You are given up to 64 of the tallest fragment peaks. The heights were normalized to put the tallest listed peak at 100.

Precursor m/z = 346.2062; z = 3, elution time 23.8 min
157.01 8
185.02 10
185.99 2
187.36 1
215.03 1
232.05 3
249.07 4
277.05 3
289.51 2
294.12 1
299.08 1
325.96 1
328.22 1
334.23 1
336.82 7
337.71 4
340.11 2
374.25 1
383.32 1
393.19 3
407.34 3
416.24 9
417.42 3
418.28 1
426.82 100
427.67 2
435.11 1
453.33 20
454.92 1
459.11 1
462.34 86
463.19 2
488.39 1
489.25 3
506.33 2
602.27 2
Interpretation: LASYLDKVK [secure, 99%]
Theoretical neutral mass: 1035.5964 Da
Error: +0.3 ppm
Share of listed intensity explained: 77%
From protein: Keratin, type I cytoskeletal 18 (Krt18, P05784)
Location: 83-91
Observed mass: 1035.597 Da
Stretches of unproven order: S3-L5, D6-K9
Fragment annotation:
mz,ion
489.25,y4+
426.82,y7++
462.34,y8++
185.02,b2+
453.33,y8-H2O++
157.01,a2+

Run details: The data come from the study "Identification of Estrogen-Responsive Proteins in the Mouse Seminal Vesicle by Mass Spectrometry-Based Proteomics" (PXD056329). The material is from Mus musculus. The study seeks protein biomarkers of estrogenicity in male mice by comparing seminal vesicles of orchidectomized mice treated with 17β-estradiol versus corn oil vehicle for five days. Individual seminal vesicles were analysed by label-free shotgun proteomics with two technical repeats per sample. Sample details: strain: CD-1; material: seminal vesicle; health: orchidectomized; treatment: vehicle (corn oil); time: 5 days daily injection, 24 h after last dose. Cleavage enzyme: trypsin. Source instrument: LTQ Orbitrap Velos. Expect fragment mass errors of up to 0.5 m/z.